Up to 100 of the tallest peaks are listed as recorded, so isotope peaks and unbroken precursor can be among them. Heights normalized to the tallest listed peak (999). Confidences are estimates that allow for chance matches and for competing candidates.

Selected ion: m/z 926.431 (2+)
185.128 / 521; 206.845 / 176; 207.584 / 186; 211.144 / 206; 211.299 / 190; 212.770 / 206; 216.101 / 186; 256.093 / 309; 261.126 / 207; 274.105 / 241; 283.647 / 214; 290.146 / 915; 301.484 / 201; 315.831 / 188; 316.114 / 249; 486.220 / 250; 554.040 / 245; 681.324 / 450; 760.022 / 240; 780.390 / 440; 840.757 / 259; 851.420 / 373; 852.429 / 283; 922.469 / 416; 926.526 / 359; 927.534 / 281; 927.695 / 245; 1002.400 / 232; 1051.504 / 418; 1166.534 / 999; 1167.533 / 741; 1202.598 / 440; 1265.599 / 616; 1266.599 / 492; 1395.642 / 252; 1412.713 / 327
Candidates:
#1 LASDAEVDEAAVYLDDR [0.99]
Formula: C78H122N20O32
Monoisotopic mass: 1850.8534 Da
Explained intensity: 59%
Bonds covered: 9 of 16
Protein match: Glutathione S-transferase, fosfomycin resistance protein, putative (CT0249, Q8KFS3)
Position in protein: 74-90
Protein's organism: Chlorobaculum tepidum
Neutral mass: 1850.847 Da
Marked peaks: {"185.128": "b2", "256.093": "int. ASD-H2O", "274.105": "int. ASD", "290.146": "y2", "316.114": "int. DAE", "681.324": "y5", "780.390": "y6", "851.420": "y7", "852.429": "y7 13C", "922.469": "y8", "1051.504": "y9", "1166.534": "y10", "1167.533": "y10 13C", "1265.599": "y11", "1266.599": "y11 13C"}

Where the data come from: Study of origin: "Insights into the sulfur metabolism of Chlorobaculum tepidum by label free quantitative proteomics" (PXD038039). This sample is of Chlorobaculum tepidum TLS origin. Sample details: material: whole cell lysate; time: 40 hours post incubation. Proteolysis: trypsin. Fragmentation: HCD.